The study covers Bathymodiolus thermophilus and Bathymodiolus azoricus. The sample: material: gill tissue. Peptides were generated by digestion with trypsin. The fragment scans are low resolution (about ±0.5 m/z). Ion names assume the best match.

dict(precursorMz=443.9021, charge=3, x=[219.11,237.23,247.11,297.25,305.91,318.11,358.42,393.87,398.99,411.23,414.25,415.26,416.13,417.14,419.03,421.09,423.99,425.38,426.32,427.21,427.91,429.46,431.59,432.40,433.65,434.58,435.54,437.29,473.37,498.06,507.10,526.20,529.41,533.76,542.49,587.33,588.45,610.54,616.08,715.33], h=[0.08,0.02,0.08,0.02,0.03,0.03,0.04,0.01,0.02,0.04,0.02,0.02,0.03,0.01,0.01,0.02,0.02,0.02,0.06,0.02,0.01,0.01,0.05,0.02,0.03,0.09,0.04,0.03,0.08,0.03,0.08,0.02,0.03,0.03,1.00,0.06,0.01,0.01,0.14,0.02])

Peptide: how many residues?
Number of residues: 12.

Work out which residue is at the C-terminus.
R (arginine).

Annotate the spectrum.
- 473.37: y4
- 587.33: y5 +N
- 715.33: y6 +K
- 542.49: y10^2
- 616.08: y11^2 +F
- 247.11: b2 +VF
- 318.11: b3 +A
- 219.11: a2
- 588.45: y5 isotope

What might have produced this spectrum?
#1 VFAEPAKNPNSR	99%

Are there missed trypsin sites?
1, on the C-terminal side of K7.

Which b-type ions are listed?
b2 and b3.

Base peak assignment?
Peak at m/z 542.49, assigned y10^2: the last 10 residues (AEPAKNPNSR), charge 2+.

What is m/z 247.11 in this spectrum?
m/z 247.11 is due to b2, that is, the first 2 residues (VF), charge 1+.